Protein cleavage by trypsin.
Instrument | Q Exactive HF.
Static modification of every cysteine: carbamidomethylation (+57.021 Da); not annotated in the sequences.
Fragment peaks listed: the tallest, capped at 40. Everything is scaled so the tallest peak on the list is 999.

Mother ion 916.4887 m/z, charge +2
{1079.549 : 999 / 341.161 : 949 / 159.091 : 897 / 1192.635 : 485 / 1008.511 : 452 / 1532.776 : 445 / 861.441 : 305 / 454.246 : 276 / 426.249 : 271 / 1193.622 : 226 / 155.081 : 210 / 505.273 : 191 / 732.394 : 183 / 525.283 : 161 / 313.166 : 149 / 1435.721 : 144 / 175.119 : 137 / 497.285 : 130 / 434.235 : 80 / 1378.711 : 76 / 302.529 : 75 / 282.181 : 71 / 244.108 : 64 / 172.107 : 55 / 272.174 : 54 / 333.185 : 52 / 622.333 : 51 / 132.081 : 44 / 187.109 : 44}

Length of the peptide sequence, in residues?
Number of residues: 17.

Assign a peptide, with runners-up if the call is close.
VSIPGWIAFEQVATSAR
Est. probability: 0.99

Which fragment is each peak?
- y1, 175.119
- y3, 333.185
- y4, 434.235
- y5, 505.273
- y7, 732.394
- y8, 861.441
- y9, 1008.511
- y10, 1079.549
- y11, 1192.635
- y12, 1378.711
- y13, 1435.721
- y14, 1532.776
- b2, 187.109
- b3-H2O, 282.181
- b6-H2O, 622.333
- internal PG, 155.081
- internal GW, 244.108
- internal PGW, 341.161
- internal IPGW, 454.246
- internal PGWIA, 525.283
- Imm-W, 159.091

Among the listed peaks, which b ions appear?
b2.